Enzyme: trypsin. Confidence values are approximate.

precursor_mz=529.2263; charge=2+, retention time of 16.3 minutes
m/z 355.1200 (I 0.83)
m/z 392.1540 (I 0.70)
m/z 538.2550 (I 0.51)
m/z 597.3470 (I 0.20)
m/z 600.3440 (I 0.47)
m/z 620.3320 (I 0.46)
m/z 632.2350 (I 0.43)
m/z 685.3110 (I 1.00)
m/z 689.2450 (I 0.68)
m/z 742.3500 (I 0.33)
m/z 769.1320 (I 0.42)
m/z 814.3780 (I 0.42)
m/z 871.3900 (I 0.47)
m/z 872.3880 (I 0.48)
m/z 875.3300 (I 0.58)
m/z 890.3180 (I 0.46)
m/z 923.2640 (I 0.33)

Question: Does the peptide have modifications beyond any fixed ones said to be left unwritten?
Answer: Modifications to report: none.

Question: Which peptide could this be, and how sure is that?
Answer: GEGEFFEDK 0.99

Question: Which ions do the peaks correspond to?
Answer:
* 355.1200 = b(4)-H2O
* 538.2550 = y(4)
* 685.3110 = y(5)
* 814.3780 = y(6)
* 871.3900 = y(7)
* 872.3880 = y(7) isotope